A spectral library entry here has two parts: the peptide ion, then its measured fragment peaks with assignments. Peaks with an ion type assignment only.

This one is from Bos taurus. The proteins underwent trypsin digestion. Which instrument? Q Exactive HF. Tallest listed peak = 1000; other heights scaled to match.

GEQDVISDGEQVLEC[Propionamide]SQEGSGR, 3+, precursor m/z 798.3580
175.119 143 y1
185.166 140 internal VI-28
187.072 263 b2
213.159 111 internal VI
232.141 162 y2
243.133 114 internal LE
244.092 101 internal QD
315.130 301 b3
319.168 82 y3
376.193 358 y4
430.154 209 b4
505.236 344 y5
529.224 454 b5
616.267 112 y6-17
633.295 197 y6
642.310 255 b6
720.323 470 y7
729.344 143 b7
894.370 1000 y8
1023.417 872 y9
1136.501 633 y10
1235.577 216 y11
1257.570 109 b12
Probability correct: 0.99

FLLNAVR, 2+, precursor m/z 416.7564
72.081 144 imm. V
86.097 1000 imm. L/I
120.081 442 imm. F
175.119 170 y1
199.181 204 internal LL-28
227.175 74 internal LL
233.165 271 a2
261.160 125 b2
345.225 63 y3
459.267 91 y4
572.351 304 y5
685.433 42 y6
Probability correct: 0.90

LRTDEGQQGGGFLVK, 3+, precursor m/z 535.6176
120.081 584 imm. F
129.102 277 y1-18
130.086 187 y1-17
147.113 381 y1
246.181 286 y2
253.165 157 b2-17
400.699 143 b7^2
486.266 425 b4
615.307 605 b5
620.370 234 y6
672.331 648 b6
677.397 1000 y7
772.395 156 a7
788.428 428 y8-17
800.385 491 b7
805.456 159 y8
Probability correct: 0.99

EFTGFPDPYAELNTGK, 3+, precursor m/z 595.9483
129.102 618 y1-18
130.086 307 y1-17
136.075 1000 imm. Y
147.112 454 y1
185.092 163 internal PD-28
187.107 270 y2-17
213.087 707 internal PD
235.107 583 internal YA
249.122 301 a2
360.154 196 b3-18
417.178 234 b4-18
419.225 174 y4
496.752 455 y9^2
532.311 241 y5
554.260 259 y10^2
564.242 175 b5-18
574.283 174 internal PYAEL
661.345 407 y6
732.387 935 y7
895.444 296 y8
992.504 412 y9
Probability correct: 0.99